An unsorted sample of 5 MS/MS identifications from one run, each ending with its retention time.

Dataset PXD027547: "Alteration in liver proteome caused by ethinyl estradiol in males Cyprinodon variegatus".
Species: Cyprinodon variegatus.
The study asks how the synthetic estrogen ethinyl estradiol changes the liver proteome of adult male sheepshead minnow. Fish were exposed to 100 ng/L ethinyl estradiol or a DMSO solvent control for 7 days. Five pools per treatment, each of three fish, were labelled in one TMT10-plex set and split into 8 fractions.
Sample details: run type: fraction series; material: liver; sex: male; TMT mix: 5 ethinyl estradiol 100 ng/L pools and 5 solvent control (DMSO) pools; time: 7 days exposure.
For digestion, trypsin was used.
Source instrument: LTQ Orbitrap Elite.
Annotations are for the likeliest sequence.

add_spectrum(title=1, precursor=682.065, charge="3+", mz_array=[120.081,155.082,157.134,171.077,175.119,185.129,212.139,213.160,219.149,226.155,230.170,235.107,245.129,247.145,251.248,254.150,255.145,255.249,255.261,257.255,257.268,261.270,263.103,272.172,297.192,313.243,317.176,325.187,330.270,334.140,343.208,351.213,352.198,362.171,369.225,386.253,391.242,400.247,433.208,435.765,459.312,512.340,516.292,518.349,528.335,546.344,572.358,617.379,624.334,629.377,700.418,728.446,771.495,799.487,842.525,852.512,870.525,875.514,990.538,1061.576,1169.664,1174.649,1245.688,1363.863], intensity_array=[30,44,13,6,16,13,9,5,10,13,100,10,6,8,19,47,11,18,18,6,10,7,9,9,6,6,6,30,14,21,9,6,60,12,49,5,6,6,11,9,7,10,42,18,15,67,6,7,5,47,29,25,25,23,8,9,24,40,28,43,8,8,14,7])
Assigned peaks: 175.119 [y1 +R]; 272.172 [y2 +P]; 369.225 [y3 +P]; 516.292 [y4 +F]; 629.377 [y5 +I]; 728.446 [y6 +V]; 875.514 [y7 +F]; 990.538 [y8 +D]; 1061.576 [y9 +A]; 1245.688 [y11 +AI]; 546.344 [b3 +STK[+229.1629]]; 700.418 [b5 +PG]; 799.487 [b6 +V]; 400.247 [b6^2]; 870.525 [b7 +A]; 435.765 [b7^2]; 1169.664 [b10 +IAD]; 255.145 [y2-NH3]; 351.213 [y3-H2O]; 352.198 [y3-NH3]; 171.077 [b2-H2O]; 528.335 [b3-H2O]; 391.242 [b6-H2O^2]; 852.512 [b7-H2O]; 518.349 [a3]; 771.495 [a6]; 842.525 [a7]; 155.082 [int. PG]; 157.134 [int. AI-CO]; 185.129 [int. AI]; 213.160 [int. VI]; 219.149 [int. FV-CO]; 235.107 [int. DF-CO]; 245.129 [int. FP]; 247.145 [int. FV]; 254.150 [int. PGV]; 263.103 [int. DF]; 325.187 [int. PGVA]; 334.140 [int. ADF]; 362.171 [int. DFV]; 433.208 [int. ADFV]; 459.312 [int. TK[+229.1629]]; 512.340 [int. K[+229.1629]PG]; 120.081 [Imm-F]; 230.170 [tag ion]
Interpretation: STK[+229.1629]PGVAIADFVIFPPR (0.99)
RT: 146.4 min

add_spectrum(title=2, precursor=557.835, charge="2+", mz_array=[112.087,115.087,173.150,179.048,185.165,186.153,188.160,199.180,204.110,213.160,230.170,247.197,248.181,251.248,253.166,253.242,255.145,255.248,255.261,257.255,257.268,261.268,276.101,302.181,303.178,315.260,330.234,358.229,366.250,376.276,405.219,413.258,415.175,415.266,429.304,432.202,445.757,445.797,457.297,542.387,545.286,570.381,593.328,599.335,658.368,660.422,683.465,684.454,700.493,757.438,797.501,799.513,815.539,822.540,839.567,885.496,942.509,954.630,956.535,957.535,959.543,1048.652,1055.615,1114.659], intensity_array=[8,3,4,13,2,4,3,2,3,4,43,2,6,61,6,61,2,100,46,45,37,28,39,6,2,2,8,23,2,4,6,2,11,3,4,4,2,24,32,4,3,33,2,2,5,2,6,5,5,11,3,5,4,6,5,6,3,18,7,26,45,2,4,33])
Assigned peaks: 179.048 [y1 +C[+57.0215]]; 276.101 [y2 +P]; 432.202 [y3 +R]; 545.286 [y4 +I]; 658.368 [y5 +L]; 757.438 [y6 +V]; 358.229 [b1 +[+229.1629]-Q]; 457.297 [b2 +V]; 570.381 [b3 +L]; 683.465 [b4 +I]; 839.567 [b5 +R]; 415.175 [y3-NH3]; 822.540 [b5-NH3]; 330.234 [a1]; 429.304 [a2]; 542.387 [a3]; 1114.659 [parent]; 112.087 [Imm-R-NH3]; 230.170 [tag ion]
Interpretation: [+229.1629]-QVLIRPC[+57.0215] (0.99)
RT: 83.1 min

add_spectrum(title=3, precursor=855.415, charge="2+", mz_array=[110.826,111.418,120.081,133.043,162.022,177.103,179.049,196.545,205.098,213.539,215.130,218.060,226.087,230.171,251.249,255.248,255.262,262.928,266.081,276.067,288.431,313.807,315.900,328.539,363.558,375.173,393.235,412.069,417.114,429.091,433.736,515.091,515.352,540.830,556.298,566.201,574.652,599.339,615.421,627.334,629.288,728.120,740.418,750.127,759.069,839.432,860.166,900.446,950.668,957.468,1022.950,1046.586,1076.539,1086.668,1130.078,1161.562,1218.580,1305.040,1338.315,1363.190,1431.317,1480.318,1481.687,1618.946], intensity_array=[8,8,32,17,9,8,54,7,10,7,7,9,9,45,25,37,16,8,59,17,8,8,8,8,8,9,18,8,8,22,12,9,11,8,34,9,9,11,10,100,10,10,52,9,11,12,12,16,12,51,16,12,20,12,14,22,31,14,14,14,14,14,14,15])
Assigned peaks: 179.049 [y1 +C[+57.0215]]; 266.081 [y2 +S]; 393.235 [b1 +[+229.1629]-Y]; 556.298 [b2 +Y]; 627.334 [b3 +A]; 740.418 [b4 +L]; 900.446 [b5 +C[+57.0215]]; 957.468 [b6 +G]; 1161.562 [b8 +FG]; 1218.580 [b9 +G]; 599.339 [a3]; 177.103 [int. GF-CO]; 205.098 [int. GF]; 218.060 [int. C[+57.0215]G]; 120.081 [Imm-F]; 133.043 [Imm-C(cam)]; 230.171 [tag ion]
Interpretation: [+229.1629]-YYALC[+57.0215]GFGGILSC[+57.0215] (0.99)
RT: 192.8 min

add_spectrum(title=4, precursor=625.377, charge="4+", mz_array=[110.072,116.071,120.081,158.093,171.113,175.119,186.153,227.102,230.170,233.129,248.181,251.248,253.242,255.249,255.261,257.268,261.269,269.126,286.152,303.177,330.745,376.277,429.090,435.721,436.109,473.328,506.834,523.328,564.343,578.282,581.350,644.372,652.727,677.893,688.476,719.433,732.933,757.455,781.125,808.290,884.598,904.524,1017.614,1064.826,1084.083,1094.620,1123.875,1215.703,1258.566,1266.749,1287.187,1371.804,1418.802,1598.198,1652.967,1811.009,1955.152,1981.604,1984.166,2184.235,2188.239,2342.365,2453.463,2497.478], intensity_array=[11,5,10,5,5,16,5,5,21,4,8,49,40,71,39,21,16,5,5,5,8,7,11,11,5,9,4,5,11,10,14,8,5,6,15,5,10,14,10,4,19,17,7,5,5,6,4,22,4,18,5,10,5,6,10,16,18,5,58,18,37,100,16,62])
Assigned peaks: 175.119 [y1 +R]; 303.177 [y2 +Q]; 644.372 [y5 +EVI]; 757.455 [y6 +L]; 904.524 [y7 +F]; 1017.614 [y8 +L]; 1215.703 [y10 +PT]; 1371.804 [y11 +R]; 1811.009 [y15]; 688.476 [b2 +[+229.1629]-TK[+229.1629]]; 884.598 [b4 +PV]; 506.834 [b5^2 +Q]; 564.343 [b6^2 +D]; 581.350 [b11^3]; 1984.166 [b13 +LE]; 158.093 [y1-NH3]; 286.152 [y2-NH3]; 677.893 [y11-NH3^2]; 1266.749 [b7-NH3]; 732.933 [b9-NH3^2]; 120.081 [Imm-F]; 230.170 [tag ion]
Interpretation: [+229.1629]-TK[+229.1629]PVQDRPTLFLEVIQR (0.99)
RT: 116.7 min

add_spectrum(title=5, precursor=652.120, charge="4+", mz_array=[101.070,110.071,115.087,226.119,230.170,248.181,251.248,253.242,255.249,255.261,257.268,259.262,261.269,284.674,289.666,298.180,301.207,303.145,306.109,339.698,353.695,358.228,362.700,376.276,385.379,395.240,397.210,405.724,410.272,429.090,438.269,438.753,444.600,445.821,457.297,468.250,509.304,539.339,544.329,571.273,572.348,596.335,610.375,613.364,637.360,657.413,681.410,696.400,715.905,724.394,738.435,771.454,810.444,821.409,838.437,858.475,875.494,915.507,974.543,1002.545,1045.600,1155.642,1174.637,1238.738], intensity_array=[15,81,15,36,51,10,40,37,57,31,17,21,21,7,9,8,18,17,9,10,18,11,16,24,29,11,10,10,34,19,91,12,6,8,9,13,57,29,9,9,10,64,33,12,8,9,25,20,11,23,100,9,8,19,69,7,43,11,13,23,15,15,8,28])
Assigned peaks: 376.276 [y1 +K[+229.1629]]; 539.339 [y2 +Y]; 610.375 [y3 +A]; 681.410 [y4 +A]; 738.435 [y5 +G]; 875.494 [y6 +H]; 1045.600 [y8 +GL]; 1174.637 [y9 +E]; 637.360 [y10^2 +V]; 301.207 [b1 +[+229.1629]-A]; 438.269 [b2 +H]; 509.304 [b3 +A]; 596.335 [b4 +S]; 724.394 [b5 +Q]; 362.700 [b5^2]; 838.437 [b6 +N]; 468.250 [b7^2 +P]; 858.475 [y6-NH3]; 289.666 [b4-H2O^2]; 353.695 [b5-H2O^2]; 821.409 [b6-NH3]; 410.272 [a2]; 696.400 [a5]; 810.444 [a6]; 226.119 [int. PQ]; 101.070 [Imm-Q]; 110.071 [Imm-H]; 230.170 [tag ion]
Interpretation: [+229.1629]-AHASQNPQIGVVEGLHGAAYK[+229.1629] (0.90)
RT: 85.6 min